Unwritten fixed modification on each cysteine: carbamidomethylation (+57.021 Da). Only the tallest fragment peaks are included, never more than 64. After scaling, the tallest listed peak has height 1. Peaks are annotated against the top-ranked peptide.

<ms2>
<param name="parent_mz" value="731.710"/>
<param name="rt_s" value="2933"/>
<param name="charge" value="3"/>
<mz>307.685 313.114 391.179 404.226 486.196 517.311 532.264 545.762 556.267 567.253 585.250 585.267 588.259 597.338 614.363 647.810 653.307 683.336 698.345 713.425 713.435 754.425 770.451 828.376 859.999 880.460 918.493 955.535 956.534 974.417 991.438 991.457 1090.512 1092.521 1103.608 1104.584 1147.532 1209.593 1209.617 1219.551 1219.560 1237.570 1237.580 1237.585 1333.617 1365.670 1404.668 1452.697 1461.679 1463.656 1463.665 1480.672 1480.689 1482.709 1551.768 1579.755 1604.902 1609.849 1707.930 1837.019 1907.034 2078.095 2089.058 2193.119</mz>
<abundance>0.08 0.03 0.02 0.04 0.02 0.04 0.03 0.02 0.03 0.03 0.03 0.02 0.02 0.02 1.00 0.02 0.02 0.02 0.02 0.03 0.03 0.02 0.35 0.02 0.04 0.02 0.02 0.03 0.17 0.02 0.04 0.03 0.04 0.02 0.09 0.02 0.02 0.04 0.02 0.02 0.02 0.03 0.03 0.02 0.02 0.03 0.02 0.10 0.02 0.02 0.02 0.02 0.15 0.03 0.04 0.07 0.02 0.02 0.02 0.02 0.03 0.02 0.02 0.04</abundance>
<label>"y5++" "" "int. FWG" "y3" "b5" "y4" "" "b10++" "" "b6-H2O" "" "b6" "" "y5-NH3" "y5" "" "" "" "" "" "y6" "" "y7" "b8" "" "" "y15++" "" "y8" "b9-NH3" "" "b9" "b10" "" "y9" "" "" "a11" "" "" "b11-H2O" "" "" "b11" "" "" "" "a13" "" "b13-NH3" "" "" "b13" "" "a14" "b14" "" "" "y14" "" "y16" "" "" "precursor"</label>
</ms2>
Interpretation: NN[Deamidated]GAQVN[Deamidated]KYVFWGVPITQR
Reliability: 70%
Runners-up: N[Deamidated]NGAQVN[Deamidated]KYVFWGVPITQR (confidence 25%)
Neutral mass: 2192.108 Da

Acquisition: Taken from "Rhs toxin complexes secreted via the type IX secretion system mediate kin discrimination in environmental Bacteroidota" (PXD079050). This sample is of Chryseobacterium nematophagum origin. Recorded for this sample: material: culture supernatant (secreted proteins); genotype: wild type; time: overnight culture; extract: TCA precipitation. Peptides were generated by digestion with trypsin. Acquired on timsTOF HT.